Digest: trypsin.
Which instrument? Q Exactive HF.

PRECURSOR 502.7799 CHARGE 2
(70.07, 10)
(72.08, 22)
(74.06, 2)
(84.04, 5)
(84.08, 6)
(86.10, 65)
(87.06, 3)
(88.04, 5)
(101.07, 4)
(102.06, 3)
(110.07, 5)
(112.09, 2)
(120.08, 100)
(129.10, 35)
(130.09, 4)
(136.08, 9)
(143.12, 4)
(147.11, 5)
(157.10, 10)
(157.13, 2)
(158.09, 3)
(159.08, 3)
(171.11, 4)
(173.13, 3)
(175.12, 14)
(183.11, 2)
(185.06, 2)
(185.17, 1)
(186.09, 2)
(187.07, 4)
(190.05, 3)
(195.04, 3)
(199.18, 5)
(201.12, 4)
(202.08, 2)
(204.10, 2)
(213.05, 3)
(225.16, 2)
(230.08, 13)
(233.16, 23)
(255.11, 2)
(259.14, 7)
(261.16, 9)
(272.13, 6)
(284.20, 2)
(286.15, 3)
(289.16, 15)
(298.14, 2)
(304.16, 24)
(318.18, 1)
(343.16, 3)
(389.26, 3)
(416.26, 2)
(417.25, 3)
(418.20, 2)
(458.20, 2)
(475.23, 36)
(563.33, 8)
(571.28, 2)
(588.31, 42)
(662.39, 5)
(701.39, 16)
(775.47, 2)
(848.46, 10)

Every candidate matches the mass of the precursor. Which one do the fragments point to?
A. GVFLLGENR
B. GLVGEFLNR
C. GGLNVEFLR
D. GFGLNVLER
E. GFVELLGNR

It is A, GVFLLGENR.

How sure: almost certain
Fragment ions: 175.12 = y1; 289.16 = y2; 418.20 = y3; 475.23 = y4; 588.31 = y5; 701.39 = y6; 848.46 = y7; 157.10 = b2; 304.16 = b3; 417.25 = b4; 158.09 = y1-NH3; 272.13 = y2-NH3; 458.20 = y4-NH3; 571.28 = y5-NH3; 286.15 = b3-H2O; 129.10 = a2; 389.26 = a4; 143.12 = int. LG-CO; 159.08 = int. GE-CO; 171.11 = int. LG; 187.07 = int. GE; 233.16 = int. FL-CO; 261.16 = int. FL; 284.20 = int. LLG; 72.08 = immonium V; 84.04 = immonium E-H2O; 86.10 = immonium L/I; 87.06 = immonium N; 102.06 = immonium E; 112.09 = immonium R-NH3; 120.08 = immonium F